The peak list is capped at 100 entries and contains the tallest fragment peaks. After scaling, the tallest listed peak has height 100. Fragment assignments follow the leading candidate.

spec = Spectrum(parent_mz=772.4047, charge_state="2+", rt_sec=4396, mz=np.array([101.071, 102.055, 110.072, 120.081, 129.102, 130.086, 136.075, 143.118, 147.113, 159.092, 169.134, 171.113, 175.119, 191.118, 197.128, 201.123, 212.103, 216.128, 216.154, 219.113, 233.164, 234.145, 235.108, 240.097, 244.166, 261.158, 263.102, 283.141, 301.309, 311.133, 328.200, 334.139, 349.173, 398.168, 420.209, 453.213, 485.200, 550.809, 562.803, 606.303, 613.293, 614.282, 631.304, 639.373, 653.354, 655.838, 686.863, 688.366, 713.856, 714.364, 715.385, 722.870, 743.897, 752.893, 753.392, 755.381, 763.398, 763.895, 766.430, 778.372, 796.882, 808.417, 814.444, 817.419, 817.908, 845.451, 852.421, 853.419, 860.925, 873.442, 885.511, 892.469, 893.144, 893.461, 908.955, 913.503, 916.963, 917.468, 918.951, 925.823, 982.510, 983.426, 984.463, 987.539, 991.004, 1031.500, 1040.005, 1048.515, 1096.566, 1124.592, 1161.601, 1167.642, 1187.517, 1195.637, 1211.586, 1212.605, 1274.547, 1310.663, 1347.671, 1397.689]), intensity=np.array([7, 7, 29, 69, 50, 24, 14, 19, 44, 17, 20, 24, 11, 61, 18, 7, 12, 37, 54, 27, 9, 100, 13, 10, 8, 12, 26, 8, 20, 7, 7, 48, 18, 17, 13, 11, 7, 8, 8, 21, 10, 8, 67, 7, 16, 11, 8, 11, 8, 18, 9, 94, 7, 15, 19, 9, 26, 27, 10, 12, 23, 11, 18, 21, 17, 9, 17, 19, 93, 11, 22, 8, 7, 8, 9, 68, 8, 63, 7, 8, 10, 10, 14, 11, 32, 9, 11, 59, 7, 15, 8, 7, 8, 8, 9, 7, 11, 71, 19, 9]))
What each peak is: y1+ = 147.113, y2+ = 234.145, y3+ = 349.173, y4+ = 420.209, y6+ = 631.304, y7+ = 778.372, y10+ = 1161.601, y11+ = 1347.671, y12++ = 722.870, b2+ = 197.128, b5+ = 653.354, b6+ = 766.430, b7+ = 913.503, b9+ = 1124.592, b9++ = 562.803, b10+ = 1195.637, b11+ = 1310.663, b11++ = 655.838, b12+ = 1397.689, y1-H2O+ = 129.102, y1-NH3+ = 130.086, y6-H2O+ = 613.293, y6-NH3+ = 614.282, y8-H2O+ = 873.442, a2+ = 169.134, a7+ = 885.511, a10+ = 1167.642, parent-H2O++ = 763.398, parent-NH3++ = 763.895, int PN = 212.103, int LF-CO = 233.164, int LF = 261.158, int PNA = 283.141, int PNAD = 398.168, int PNADS = 485.200, imm F = 120.081, imm W = 159.092
Leading candidate: VPWNRLFPNADSK
Probability correct: 0.99
PTMs: none
Theoretical neutral mass: 1542.7943 Da
Mass error: +0.3 ppm
Backbone bonds with an ion: 10 of 12
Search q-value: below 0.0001
Measured neutral mass: 1542.795 Da
Stretches of unproven order: N4-R5, P8-N9

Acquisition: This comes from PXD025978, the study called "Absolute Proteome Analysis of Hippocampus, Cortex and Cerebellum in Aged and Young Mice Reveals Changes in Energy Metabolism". The sample comes from Mus musculus. Digested with trypsin. Setup: Q Exactive HF, HCD.